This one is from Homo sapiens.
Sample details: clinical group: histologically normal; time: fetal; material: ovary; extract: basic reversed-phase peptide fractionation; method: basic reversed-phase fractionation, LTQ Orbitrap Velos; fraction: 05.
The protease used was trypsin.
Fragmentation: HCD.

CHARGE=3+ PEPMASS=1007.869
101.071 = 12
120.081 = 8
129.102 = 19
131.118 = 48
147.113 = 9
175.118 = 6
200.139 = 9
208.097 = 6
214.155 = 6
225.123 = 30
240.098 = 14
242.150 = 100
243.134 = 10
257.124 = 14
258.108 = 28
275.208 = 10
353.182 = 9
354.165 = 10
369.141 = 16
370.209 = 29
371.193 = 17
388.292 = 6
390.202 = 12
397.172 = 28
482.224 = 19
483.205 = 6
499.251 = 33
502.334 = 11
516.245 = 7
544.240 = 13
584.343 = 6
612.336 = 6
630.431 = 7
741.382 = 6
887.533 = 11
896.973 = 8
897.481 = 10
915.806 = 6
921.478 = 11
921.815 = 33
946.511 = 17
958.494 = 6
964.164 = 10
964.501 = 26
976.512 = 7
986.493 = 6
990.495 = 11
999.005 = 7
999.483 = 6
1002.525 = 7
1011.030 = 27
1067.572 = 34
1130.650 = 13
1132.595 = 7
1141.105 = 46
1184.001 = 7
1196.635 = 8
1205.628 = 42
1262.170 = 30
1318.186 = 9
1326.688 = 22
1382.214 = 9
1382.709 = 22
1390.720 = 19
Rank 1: LQQELEFLEVQEEYIKDEQKNLKK - 0.99
Modifications: none | Theoretical neutral mass: 3020.5706 Da | Explained intensity: 72% | Species: Homo sapiens
Peak identities: {"147.113": "y1", "275.208": "y2", "388.292": "y3", "502.334": "y4", "630.431": "y5", "887.533": "y7", "1130.650": "y9", "896.973": "y14^2", "946.511": "y15^2", "1011.030": "y16^2", "1067.572": "y17^2", "1141.105": "y18^2", "1205.628": "y19^2", "1262.170": "y20^2", "1326.688": "y21^2", "1390.720": "y22^2", "242.150": "b2", "370.209": "b3", "499.251": "b4", "612.336": "b5", "741.382": "b6", "129.102": "y1-H2O", "1002.525": "y16-NH3^2", "1132.595": "y18-NH3^2", "1318.186": "y21-NH3^2", "1382.214": "y22-NH3^2", "225.123": "b2-NH3", "353.182": "b3-NH3", "482.224": "b4-NH3", "214.155": "a2", "584.343": "a5", "240.098": "internal-QE-H2O", "243.134": "internal-EL", "257.124": "internal-QQ", "258.108": "internal-QE", "371.193": "internal-QEL", "390.202": "internal-LEF", "101.071": "Q immonium", "120.081": "F immonium", "897.481": "y14^2 isotope", "1382.709": "y22-NH3^2 isotope"}